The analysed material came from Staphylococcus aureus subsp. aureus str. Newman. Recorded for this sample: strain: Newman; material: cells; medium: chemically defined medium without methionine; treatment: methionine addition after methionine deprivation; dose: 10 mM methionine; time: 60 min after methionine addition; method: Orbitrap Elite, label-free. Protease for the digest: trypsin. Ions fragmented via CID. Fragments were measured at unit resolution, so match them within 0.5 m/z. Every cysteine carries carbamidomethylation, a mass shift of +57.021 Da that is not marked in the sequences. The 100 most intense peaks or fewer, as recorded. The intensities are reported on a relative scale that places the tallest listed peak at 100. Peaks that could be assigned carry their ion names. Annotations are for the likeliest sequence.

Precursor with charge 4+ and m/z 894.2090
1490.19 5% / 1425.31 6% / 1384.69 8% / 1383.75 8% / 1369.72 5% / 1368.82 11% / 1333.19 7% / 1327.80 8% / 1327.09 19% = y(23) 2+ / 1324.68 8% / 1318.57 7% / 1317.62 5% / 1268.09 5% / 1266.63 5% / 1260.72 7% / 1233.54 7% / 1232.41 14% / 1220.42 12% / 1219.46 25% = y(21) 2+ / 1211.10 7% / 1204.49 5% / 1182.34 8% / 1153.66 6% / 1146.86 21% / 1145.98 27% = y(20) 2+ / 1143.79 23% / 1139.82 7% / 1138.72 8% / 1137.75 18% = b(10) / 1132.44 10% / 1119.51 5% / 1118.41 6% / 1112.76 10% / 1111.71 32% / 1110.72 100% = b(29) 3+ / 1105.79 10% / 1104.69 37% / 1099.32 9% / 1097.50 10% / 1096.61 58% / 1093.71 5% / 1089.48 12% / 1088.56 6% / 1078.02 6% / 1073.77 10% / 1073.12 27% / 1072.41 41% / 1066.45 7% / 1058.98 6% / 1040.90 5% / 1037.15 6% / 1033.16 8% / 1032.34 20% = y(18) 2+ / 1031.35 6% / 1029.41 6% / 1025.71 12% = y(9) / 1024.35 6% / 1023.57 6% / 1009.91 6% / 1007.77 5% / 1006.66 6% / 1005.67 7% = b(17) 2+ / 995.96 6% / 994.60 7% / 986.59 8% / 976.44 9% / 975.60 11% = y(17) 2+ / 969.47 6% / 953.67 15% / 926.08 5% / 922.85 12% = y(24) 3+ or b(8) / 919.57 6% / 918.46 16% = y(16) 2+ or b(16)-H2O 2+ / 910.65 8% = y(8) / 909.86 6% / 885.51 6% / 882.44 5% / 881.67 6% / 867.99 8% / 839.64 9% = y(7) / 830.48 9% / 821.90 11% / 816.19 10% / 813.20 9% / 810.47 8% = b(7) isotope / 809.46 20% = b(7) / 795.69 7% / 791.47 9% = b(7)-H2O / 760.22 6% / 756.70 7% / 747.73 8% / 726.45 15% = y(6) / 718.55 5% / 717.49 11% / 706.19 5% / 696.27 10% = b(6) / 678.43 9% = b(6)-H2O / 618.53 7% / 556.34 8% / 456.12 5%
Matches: {"HSQIETIISQFNLIDNRPESLLDAIHNNDVK": 0.99}
Mods: none | Mass error: -4.3 ppm | Share of listed intensity explained: 31% | Backbone bonds with an ion: 13 of 30 | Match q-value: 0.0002 | Species: Staphylococcus aureus | Neutral mass: 3572.807 Da | Order not fixed by the main ion series: H1-T6, S9-Q10, N12-L13, D15-R17, P18-L22, H26-D29, V30-K31